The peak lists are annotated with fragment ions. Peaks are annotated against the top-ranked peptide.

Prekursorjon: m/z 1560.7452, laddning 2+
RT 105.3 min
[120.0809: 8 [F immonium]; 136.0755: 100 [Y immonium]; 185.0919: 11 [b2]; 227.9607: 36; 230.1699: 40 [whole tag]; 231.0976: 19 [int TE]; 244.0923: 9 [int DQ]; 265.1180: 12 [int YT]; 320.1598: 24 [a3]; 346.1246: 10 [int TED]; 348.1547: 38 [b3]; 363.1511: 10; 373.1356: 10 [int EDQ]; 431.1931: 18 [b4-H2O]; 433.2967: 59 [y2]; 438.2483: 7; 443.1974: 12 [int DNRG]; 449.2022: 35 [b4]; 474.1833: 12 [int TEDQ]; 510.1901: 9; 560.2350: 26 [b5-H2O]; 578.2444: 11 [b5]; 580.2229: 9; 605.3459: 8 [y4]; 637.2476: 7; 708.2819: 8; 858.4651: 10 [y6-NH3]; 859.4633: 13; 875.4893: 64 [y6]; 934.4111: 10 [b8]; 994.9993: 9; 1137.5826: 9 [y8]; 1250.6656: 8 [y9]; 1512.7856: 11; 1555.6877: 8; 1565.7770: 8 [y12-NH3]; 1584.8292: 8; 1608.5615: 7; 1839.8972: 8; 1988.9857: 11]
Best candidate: [Acetyl]-AAYTEDQLAEFQEAFNLFDNRGDGK[TMT6plex]
Estimated confidence: 90%
Molecular formula: C135[13C]4H203N34[15N]O47 | Mass error: +2.7 ppm | Explained intensity: 78% | Bonds covered: 10 of 24 | Species: Drosophila melanogaster | Measured neutral mass: 3119.476 Da

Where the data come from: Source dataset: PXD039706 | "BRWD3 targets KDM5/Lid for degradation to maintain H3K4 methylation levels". The sample originates from Drosophila melanogaster. Conditions of this sample: material: embryos; time: 18-24 h after egg laying; extract: anti-HA immunoprecipitation; mixed conditions: BRWD3-HA IP and Oregon-R control IP, 3 replicates each. Peptides were generated by digestion with trypsin. Run on Orbitrap Fusion, fragmented with HCD.